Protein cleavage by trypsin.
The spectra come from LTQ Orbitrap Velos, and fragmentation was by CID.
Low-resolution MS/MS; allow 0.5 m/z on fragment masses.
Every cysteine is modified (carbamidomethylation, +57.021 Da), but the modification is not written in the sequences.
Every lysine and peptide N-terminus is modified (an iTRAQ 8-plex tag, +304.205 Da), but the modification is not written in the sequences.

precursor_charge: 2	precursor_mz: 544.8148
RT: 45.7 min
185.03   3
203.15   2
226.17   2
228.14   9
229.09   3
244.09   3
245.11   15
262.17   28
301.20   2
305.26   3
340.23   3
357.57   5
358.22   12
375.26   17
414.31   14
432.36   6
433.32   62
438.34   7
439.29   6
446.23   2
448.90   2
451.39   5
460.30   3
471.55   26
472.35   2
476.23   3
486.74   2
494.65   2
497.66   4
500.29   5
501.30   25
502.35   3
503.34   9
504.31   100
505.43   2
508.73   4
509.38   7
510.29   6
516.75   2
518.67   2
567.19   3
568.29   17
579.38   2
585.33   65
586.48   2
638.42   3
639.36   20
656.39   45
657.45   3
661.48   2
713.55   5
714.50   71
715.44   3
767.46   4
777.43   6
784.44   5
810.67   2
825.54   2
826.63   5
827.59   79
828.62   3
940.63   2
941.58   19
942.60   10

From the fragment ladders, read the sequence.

The precursor is at m/z 544.8148, its charge is 2+, and its neutral mass is 1087.615 Da.

y ions: C-terminus first, starting mass water plus a proton (19.018):
y2 262.17: +243.15 = possibly D + Q, or E + N, or G + W, or R + S
y3 375.26: +113.09 = L/I
y5 585.33: +210.07 = possibly L/I + P
y6 656.39: +71.06 = A
Remainder from the last y ion to MH+: 432.23 = Q with the terminal +304.21

The b-ion series, read from the N-terminus, with a start of 1.007 (one proton):
b1 433.32: +432.31 = Q with the terminal +304.21
b2 504.31: +70.99 = A
b4 714.50: +210.19 = possibly L/I + P
b5 827.59: +113.09 = L/I
b6 941.58: +113.99 = N
From: last b ion; to: whole peptide (MH+ - H2O); difference: 129.03 = E

Result: QA[gap 210.19]LNE, incomplete where a mass is shown. Read L as L or I.

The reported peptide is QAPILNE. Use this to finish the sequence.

PI weighs 210.137, for the gap of 210.19.
Total: 1087.618 Da calculated, 1087.615 Da from the precursor.

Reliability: very strong
Ions assigned: 244.09 = y2-H2O+, 245.11 = y2-NH3+, 262.17 = y2+, 358.22 = y3-NH3+, 375.26 = y3+, 433.32 = b1+, 504.31 = b2+, 505.43 = b2+ isotope, 568.29 = y5-NH3+, 585.33 = y5+, 586.48 = y5+ isotope, 638.42 = y6-H2O+, 639.36 = y6-NH3+, 656.39 = y6+, 657.45 = y6+ isotope, 714.50 = b4+, 715.44 = b4+ isotope, 827.59 = b5+, 828.62 = b5+ isotope, 941.58 = b6+, 942.60 = b6+ isotope